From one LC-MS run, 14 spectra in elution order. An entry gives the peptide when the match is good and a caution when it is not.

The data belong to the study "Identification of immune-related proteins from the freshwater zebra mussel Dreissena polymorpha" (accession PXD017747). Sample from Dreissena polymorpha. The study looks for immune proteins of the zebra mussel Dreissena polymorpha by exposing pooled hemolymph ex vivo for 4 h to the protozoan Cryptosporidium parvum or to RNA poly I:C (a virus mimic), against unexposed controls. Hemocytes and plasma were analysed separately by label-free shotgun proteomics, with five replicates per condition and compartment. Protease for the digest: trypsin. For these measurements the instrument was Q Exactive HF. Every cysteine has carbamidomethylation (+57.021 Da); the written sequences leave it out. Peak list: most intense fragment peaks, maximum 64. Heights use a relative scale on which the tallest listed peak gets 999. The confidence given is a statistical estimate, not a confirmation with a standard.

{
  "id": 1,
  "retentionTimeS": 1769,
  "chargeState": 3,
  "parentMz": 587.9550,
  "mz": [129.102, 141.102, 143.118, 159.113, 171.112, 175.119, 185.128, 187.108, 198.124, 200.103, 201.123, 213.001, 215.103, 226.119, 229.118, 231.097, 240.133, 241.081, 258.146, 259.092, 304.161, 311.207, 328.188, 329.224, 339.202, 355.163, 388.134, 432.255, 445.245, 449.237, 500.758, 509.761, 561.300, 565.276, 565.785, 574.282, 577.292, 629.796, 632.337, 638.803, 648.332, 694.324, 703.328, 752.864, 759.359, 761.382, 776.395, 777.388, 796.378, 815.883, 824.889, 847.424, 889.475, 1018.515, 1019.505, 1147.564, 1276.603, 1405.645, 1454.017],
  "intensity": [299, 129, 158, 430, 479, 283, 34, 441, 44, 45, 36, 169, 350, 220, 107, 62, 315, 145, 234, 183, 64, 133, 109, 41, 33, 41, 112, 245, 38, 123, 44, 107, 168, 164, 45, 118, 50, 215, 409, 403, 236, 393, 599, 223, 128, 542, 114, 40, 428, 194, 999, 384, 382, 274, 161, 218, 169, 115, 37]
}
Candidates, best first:
#1 KDLQ[Deamidated]EEELRASADEK [moderate]
Peak assignments: {"703.328": "y12^2", "638.803": "y11^2", "694.324": "y12-H2O^2", "889.475": "y8", "129.102": "y1-H2O", "1018.515": "y9", "258.146": "y2-H2O", "226.119": "b2-H2O", "1147.564": "y10", "629.796": "y11-H2O^2", "1276.603": "y11", "565.276": "y10-H2O^2", "759.359": "y7-NH3", "574.282": "y10^2", "1405.645": "y12", "776.395": "y7", "388.134": "Q[Deamidated]EE internal", "509.761": "y9^2", "500.758": "y9-H2O^2", "329.224": "a3", "445.245": "y8^2", "339.202": "b3-H2O"}

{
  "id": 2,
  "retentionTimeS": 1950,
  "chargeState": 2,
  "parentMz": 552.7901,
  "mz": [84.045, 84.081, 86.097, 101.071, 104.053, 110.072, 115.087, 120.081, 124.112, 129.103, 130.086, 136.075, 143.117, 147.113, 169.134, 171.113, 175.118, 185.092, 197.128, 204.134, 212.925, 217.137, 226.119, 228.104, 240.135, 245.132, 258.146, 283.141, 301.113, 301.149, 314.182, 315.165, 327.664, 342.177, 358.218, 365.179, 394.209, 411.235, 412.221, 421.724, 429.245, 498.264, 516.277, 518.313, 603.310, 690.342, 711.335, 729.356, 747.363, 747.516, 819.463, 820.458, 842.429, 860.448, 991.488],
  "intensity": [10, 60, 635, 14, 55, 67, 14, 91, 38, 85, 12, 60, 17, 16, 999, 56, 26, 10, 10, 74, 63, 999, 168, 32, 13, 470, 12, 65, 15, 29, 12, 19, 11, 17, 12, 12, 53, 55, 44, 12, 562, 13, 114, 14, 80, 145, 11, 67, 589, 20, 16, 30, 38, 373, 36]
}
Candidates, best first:
#1 LMLGSSSPQGK [moderate]
Peak assignments: {"217.137": "a2", "86.097": "Imm-L/I", "747.363": "y8", "429.245": "y4", "245.132": "b2", "860.448": "y9", "226.119": "PQ internal", "690.342": "y7", "516.277": "y5", "129.103": "y1-H2O", "603.310": "y6", "204.134": "y2", "729.356": "y8-H2O", "283.141": "PQG internal", "84.081": "Imm-K-NH3", "171.113": "LG internal", "411.235": "y4-H2O", "104.053": "Imm-M", "412.221": "y4-NH3", "842.429": "y9-H2O", "991.488": "y10", "315.165": "y3-NH3", "143.117": "LG-CO internal", "147.113": "y1", "101.071": "Imm-Q", "498.264": "y5-H2O", "240.135": "LGS-H2O internal", "365.179": "y8-H2O^2", "314.182": "y3-H2O", "421.724": "y9-H2O^2", "258.146": "LGS internal", "358.218": "b3", "130.086": "y1-NH3", "185.092": "SP internal", "84.045": "Imm-Q-NH3"}

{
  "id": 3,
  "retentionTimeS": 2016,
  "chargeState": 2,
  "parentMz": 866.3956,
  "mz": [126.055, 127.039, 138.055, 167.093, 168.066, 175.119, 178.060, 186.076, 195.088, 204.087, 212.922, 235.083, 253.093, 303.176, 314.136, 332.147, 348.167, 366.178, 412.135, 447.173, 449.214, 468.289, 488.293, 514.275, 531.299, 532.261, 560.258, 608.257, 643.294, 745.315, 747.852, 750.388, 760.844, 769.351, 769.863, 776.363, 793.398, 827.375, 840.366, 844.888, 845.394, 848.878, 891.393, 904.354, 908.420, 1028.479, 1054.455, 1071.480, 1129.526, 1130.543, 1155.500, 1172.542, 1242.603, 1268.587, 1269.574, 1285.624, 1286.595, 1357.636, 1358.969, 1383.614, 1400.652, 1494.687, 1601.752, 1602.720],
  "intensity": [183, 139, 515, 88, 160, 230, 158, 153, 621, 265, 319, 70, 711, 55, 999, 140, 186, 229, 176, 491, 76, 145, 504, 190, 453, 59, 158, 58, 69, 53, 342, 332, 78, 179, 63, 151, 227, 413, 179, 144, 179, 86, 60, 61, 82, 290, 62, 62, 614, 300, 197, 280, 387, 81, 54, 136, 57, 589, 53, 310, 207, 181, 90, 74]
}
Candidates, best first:
#1 GHHDITYDFDGK[Carbamyl]QR [moderate]
Peak assignments: {"314.136": "b3-H2O", "195.088": "b2", "447.173": "b4", "531.299": "y4", "1383.614": "y11-NH3", "1172.542": "y9", "175.119": "y1", "366.178": "HDI internal", "793.398": "y6", "1400.652": "y11", "1155.500": "y9-NH3", "514.275": "y4-NH3", "769.351": "y12^2", "560.258": "b5", "776.363": "y6-NH3", "332.147": "b3", "1285.624": "y10", "167.093": "a2", "908.420": "y7", "1268.587": "y10-NH3", "760.844": "y12-NH3^2", "643.294": "b6-H2O", "1054.455": "y8-NH3", "1071.480": "y8", "891.393": "y7-NH3", "532.261": "a5", "303.176": "y2"}

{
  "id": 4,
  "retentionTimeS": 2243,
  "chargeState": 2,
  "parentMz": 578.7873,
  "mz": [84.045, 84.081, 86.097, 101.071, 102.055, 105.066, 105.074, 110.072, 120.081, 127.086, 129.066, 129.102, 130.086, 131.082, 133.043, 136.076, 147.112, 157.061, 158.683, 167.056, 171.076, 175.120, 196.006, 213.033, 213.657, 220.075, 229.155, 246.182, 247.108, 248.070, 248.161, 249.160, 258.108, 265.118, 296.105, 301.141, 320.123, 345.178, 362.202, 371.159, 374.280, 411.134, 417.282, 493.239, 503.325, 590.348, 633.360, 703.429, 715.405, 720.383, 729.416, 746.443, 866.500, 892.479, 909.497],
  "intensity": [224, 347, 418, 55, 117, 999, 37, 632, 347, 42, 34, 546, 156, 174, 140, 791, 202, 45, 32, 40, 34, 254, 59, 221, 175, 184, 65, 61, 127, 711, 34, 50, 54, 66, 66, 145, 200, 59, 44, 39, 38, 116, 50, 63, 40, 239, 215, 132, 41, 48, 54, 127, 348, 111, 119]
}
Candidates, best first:
#1 SCYLSEK[Carbamyl]VK [strong]
Formula: C49H81N13O17S
From protein: Apple domain-containing protein (DPMN_062230, A0A9D4C9F4)
Location: 277-285
Species: Dreissena polymorpha
Order taken from the database: S1-C2, S5-E6
Peak assignments: {"136.076": "Imm-Y", "248.070": "b2", "129.102": "y1-H2O", "86.097": "Imm-L/I", "84.081": "Imm-K-NH3", "84.045": "Imm-E-H2O", "633.360": "y5", "147.112": "y1", "220.075": "a2", "130.086": "y1-NH3", "133.043": "Imm-C(cam)", "746.443": "y6", "909.497": "y7", "102.055": "Imm-E", "411.134": "b3", "892.479": "y7-NH3", "229.155": "y2-NH3", "246.182": "y2", "729.416": "y6-NH3", "417.282": "y3"}

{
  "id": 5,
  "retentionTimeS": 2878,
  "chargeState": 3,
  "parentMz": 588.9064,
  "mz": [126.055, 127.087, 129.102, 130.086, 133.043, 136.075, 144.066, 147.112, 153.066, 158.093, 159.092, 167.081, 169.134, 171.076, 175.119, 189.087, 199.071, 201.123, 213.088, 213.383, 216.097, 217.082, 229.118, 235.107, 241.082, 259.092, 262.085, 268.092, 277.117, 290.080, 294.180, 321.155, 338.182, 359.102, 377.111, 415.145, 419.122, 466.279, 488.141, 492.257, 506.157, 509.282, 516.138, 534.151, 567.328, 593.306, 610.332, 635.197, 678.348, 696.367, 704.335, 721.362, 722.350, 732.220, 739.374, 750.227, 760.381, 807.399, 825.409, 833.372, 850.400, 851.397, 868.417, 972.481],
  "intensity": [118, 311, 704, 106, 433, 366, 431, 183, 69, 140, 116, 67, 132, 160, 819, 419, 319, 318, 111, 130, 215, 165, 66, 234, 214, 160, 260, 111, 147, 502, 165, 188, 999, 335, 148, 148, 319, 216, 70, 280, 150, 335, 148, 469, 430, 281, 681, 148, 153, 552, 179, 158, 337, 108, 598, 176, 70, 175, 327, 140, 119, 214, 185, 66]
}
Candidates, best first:
#1 DTCEEDFEETK[Carbamyl]YR [strong]
Formula: C72H105N19O31S
From protein: Uncharacterized protein (DPMN_121836, A0A9D4GNJ1)
Location: 344-356
Species: Dreissena polymorpha
Order taken from the database: D1-T2
Peak assignments: {"338.182": "y2", "175.119": "y1", "610.332": "y4", "739.374": "y5", "290.080": "CE internal", "534.151": "CEED internal", "133.043": "Imm-C(cam)", "189.087": "a2", "136.075": "Imm-Y", "722.350": "y5-NH3", "359.102": "b3-H2O", "509.282": "y3", "199.071": "b2-H2O", "419.122": "CEE internal", "593.306": "y4-NH3", "492.257": "y3-NH3", "262.085": "TC internal", "851.397": "y6-NH3", "241.082": "EE-H2O internal", "321.155": "y2-NH3", "868.417": "y6", "750.227": "b6", "217.082": "b2", "259.092": "EE internal", "721.362": "y5-H2O", "506.157": "b4", "377.111": "b3", "635.197": "b5", "277.117": "FE internal", "158.093": "y1-NH3", "850.400": "y6-H2O", "732.220": "b6-H2O", "488.141": "b4-H2O"}

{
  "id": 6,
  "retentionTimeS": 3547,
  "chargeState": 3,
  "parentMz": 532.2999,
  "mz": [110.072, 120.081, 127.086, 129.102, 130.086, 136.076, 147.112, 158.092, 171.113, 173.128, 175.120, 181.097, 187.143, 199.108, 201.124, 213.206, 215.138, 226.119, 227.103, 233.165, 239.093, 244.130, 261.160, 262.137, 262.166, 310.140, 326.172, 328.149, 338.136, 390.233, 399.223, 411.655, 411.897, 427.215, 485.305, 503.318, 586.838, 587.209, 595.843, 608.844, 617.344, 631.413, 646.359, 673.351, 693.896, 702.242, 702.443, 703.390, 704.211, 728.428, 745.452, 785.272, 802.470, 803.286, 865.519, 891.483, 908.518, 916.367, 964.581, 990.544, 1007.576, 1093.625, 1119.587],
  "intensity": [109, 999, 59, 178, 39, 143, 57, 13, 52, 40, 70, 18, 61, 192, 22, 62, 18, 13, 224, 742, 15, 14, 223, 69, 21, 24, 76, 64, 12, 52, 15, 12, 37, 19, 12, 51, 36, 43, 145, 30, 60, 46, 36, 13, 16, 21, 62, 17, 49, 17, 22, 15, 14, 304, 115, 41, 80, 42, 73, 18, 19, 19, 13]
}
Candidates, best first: not identified

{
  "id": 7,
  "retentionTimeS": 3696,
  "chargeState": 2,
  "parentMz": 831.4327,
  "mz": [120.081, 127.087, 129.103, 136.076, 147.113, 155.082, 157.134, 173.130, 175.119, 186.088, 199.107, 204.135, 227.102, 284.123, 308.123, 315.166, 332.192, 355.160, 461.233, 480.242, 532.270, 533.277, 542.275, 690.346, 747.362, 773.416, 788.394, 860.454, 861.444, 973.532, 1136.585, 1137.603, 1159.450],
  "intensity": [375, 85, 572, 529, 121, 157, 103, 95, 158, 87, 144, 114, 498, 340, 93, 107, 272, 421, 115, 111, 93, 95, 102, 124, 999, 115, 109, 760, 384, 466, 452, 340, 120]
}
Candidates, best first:
#1 LGPEQYILGGTAEQGK with an M+1 precursor [very strong]
Formula: C73H117N19O25
From protein: Vitellogenin domain-containing protein (DPMN_085284, A0A9D3YGL5)
Location: 1490-1505
Species: Dreissena polymorpha
Order taken from the database: L1-Q5, G10-T11
Peak assignments: {"747.362": "y8", "860.454": "y9", "129.103": "y1-H2O", "136.076": "Imm-Y", "227.102": "PE internal", "973.532": "y10", "1136.585": "y11", "355.160": "PEQ internal", "284.123": "GPE internal", "332.192": "y3", "155.082": "GP internal", "199.107": "PE-CO internal", "690.346": "y7", "147.113": "y1", "461.233": "y4", "204.135": "y2", "315.166": "y3-NH3", "533.277": "y5 M+1", "532.270": "y5", "186.088": "QG internal", "127.087": "GP-CO internal"}

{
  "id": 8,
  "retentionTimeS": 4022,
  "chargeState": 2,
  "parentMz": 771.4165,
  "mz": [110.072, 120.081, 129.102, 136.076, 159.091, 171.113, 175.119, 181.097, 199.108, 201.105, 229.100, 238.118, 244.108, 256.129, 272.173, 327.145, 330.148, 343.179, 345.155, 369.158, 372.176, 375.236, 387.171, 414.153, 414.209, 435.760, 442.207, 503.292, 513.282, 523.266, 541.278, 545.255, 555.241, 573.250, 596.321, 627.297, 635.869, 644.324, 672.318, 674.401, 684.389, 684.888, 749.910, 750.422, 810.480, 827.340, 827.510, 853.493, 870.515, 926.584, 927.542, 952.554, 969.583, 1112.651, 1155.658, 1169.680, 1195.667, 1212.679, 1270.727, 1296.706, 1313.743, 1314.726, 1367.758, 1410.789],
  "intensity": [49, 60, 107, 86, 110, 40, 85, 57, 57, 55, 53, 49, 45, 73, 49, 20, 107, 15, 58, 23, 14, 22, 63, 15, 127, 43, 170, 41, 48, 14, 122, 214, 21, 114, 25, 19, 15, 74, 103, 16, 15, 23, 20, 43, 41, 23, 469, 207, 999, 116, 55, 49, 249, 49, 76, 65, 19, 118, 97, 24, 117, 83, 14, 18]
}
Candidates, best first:
#1 MPTGWVPVK[Carbamyl]QSLR [strong]
Formula: C69H112N20O18S
Order taken from the database: P7-V8, S11-L12
Peak assignments: {"870.515": "y7", "969.583": "y8", "545.255": "a5", "853.493": "y7-NH3", "442.207": "PTGW internal", "541.278": "PTGWV internal", "1212.679": "y10", "1313.743": "y11", "573.250": "b5", "159.091": "Imm-W", "330.148": "b3", "672.318": "b6", "175.119": "y1", "1155.658": "y9", "644.324": "a6", "256.129": "PTG internal", "387.171": "b4", "345.155": "TGW internal", "199.108": "PT internal", "181.097": "PT-H2O internal", "201.105": "a2", "229.100": "b2", "238.118": "PTG-H2O internal", "952.554": "y8-NH3", "244.108": "GW internal", "435.760": "y7^2", "503.292": "y4", "171.113": "PT-CO internal", "1296.706": "y11-NH3", "369.158": "b4-H2O", "375.236": "y3", "555.241": "b5-H2O", "327.145": "TGW-H2O internal", "1195.667": "y10-NH3", "1410.789": "y12", "674.401": "y5", "343.179": "GWV internal"}

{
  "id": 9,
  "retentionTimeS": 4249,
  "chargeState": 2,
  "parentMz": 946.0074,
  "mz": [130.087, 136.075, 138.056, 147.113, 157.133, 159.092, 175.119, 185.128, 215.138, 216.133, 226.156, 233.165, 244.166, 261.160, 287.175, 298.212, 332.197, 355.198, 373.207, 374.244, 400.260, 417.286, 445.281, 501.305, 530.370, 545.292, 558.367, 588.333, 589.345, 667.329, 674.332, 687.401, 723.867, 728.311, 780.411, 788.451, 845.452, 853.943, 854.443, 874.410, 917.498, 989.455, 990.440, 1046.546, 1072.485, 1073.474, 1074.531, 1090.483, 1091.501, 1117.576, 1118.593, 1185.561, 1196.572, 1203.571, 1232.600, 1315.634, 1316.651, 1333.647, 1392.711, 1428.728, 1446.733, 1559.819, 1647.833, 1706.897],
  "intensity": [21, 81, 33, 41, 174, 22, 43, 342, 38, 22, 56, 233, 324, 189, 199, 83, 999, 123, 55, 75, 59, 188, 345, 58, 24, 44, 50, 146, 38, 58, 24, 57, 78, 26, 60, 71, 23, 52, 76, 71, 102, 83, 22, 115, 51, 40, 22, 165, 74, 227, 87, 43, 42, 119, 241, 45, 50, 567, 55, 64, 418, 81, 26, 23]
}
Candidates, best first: unidentified

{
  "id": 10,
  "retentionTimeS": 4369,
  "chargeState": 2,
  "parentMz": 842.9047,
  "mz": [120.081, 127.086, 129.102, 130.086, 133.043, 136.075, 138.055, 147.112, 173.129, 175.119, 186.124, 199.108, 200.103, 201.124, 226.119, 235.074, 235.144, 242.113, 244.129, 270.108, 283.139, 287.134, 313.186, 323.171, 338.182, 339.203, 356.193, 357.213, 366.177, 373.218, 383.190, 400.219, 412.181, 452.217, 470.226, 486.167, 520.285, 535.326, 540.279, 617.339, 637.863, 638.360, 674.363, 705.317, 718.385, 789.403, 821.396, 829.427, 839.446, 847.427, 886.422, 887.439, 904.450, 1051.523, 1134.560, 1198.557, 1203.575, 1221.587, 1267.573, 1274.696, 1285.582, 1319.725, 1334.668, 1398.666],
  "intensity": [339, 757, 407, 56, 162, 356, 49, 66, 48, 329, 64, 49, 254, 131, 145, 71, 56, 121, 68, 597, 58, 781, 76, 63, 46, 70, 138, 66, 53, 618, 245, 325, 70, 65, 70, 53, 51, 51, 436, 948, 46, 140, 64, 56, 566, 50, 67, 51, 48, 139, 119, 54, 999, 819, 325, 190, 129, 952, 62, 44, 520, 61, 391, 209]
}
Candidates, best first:
#1 DK[Carbamyl]LSM[Oxidation]FGETPFPTR [moderate]
#2 [Carbamyl]-DKLSM[Oxidation]FGETPFPTR [very weak]
The fragments leave the site open.
From protein: Uncharacterized protein (DPMN_108715, A0A9D4K9F4)
Location: 658-671
Species: Dreissena polymorpha
Peak assignments, taking the likeliest candidate: {"904.450": "y8", "1221.587": "y11-CH4SO", "617.339": "y5", "1051.523": "y9", "287.134": "b2", "373.218": "y3", "270.108": "b2-NH3", "718.385": "y6", "1285.582": "y11", "1334.668": "y12-CH4SO", "120.081": "Imm-F", "175.119": "y1", "400.219": "b3", "1134.560": "y10-CH4SO", "383.190": "b3-NH3", "1398.666": "y12", "1198.557": "y10", "847.427": "y7", "356.193": "y3-NH3", "201.124": "LS internal", "235.074": "SM[Oxidation] internal", "470.226": "b4-NH3", "1267.573": "y11-H2O", "705.317": "b12^2", "829.427": "y7-H2O", "520.285": "y4", "199.108": "TP internal", "173.129": "LS-CO internal"}

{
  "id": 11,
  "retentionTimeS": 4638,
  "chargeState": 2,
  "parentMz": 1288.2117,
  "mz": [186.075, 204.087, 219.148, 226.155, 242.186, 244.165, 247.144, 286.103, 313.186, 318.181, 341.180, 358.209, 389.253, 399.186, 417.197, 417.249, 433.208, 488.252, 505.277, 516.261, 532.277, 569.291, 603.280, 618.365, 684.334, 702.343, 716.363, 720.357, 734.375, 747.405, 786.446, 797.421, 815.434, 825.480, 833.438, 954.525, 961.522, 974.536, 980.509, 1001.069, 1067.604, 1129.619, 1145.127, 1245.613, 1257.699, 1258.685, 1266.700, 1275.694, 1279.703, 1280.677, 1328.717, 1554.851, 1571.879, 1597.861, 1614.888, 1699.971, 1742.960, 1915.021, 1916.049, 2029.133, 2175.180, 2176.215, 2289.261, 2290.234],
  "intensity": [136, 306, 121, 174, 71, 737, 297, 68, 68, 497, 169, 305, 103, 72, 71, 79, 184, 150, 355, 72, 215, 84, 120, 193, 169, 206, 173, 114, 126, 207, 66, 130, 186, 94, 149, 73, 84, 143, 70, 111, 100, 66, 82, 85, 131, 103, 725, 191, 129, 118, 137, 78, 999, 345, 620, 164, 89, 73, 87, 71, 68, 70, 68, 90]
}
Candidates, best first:
#1 VFAVDSTLK[Carbamyl]PAKSTLNIEIFNPK [weak]
#2 VFAVDSTLKPAK[Carbamyl]STLNIEIFNPK [weak]
The fragments leave the site open.
From protein: Uncharacterized protein (DPMN_108715, A0A9D4K9F4)
Location: 185-207
Species: Dreissena polymorpha
Peak assignments, taking the likeliest candidate: {"1571.879": "y14", "244.165": "y2", "318.181": "b3", "505.277": "y4", "358.209": "y3", "247.144": "b2", "532.277": "b5", "747.405": "y6", "702.343": "b7-H2O", "618.365": "y5", "1275.694": "y11", "815.434": "b8-H2O", "433.208": "FAVD internal", "226.155": "y2-H2O", "341.180": "y3-NH3", "488.252": "y4-NH3", "833.438": "b8", "974.536": "y8", "1279.703": "parent-NH3^2", "219.148": "a2", "720.357": "b7", "389.253": "a4", "417.249": "b4", "1554.851": "y14-NH3", "417.197": "DSTL internal", "786.446": "y14^2", "1129.619": "y20^2"}

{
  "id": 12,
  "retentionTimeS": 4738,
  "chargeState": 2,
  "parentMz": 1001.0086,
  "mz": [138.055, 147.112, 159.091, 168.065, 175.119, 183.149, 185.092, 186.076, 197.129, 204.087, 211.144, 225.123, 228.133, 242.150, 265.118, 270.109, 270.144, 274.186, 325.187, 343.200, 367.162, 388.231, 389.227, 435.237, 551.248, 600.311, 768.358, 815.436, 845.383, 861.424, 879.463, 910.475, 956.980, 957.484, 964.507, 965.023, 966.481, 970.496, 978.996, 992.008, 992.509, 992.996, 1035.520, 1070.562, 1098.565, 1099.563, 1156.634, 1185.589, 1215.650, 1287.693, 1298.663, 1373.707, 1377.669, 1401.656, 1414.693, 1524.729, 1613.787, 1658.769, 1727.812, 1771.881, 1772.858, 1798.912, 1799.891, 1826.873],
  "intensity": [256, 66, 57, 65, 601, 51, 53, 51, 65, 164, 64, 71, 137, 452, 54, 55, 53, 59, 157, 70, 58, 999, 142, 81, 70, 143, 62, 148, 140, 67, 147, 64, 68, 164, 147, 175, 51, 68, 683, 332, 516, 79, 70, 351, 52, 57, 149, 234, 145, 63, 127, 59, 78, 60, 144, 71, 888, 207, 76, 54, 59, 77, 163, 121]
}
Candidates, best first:
#1 AAVFAFSEITIQTPDNVR plus a sodium ion in place of a proton (+21.982 Da), site not determined [weak]
Peak assignments: {"388.231": "y3", "1613.787": "b15", "175.119": "y1", "992.509": "parent-H2O^2 M+1", "242.150": "b3", "992.008": "parent-H2O^2", "325.187": "TIQ-H2O internal", "1156.634": "y10", "600.311": "y5", "845.383": "b8", "1377.669": "y12-NH3", "1524.729": "y13-NH3", "343.200": "TIQ internal", "956.980": "y17-NH3^2", "274.186": "y2", "265.118": "E[Cation:Na]I internal"}

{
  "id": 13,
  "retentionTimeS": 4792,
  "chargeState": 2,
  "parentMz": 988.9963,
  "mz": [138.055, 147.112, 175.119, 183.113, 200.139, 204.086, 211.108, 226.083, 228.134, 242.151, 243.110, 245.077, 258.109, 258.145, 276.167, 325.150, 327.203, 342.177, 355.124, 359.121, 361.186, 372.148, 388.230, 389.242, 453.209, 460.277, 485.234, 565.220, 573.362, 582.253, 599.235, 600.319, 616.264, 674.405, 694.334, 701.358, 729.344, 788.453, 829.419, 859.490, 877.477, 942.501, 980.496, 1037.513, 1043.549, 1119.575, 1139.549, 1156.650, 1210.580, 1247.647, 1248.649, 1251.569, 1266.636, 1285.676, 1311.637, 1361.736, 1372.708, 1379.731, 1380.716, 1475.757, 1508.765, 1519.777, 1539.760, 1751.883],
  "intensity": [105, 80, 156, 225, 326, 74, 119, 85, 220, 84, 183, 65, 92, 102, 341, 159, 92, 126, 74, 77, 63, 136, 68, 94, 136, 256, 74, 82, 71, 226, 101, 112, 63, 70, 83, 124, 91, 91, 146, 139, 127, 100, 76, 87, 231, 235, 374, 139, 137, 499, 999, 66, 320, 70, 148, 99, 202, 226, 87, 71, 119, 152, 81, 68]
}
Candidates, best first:
#1 SGIDENLPICPYLLDTR with an M+1 precursor [strong]
Formula: C86H138N22O29S
From protein: Sortilin-related receptor (DPMN_031557, A0A9D4RJF5)
Location: 1460-1476
Species: Dreissena polymorpha
Order taken from the database: S1-I3, D4-N6, P8-I9, P11-D15
Peak assignments: {"1248.649": "y10 M+1", "1247.647": "y10", "276.167": "y2", "175.119": "y1", "877.477": "y7", "258.145": "b3", "599.235": "b6-NH3", "729.344": "b7", "1037.513": "y8", "616.264": "b6"}

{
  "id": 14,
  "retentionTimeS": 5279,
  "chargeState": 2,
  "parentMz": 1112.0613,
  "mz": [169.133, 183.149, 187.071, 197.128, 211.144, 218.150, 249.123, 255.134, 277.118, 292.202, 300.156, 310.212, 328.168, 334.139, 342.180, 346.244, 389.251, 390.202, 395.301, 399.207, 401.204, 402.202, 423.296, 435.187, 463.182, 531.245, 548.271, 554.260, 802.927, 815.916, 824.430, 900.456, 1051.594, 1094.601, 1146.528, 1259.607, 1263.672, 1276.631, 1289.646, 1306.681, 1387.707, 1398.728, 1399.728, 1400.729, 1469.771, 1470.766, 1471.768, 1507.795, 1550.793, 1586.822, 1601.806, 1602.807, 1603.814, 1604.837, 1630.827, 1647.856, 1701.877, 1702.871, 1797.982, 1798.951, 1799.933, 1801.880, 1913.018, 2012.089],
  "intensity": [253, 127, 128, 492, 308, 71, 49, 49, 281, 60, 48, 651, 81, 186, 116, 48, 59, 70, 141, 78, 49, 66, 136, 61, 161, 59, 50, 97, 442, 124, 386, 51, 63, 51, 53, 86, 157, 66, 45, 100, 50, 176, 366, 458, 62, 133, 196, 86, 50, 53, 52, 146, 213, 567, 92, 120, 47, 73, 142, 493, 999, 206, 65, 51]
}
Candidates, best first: unknown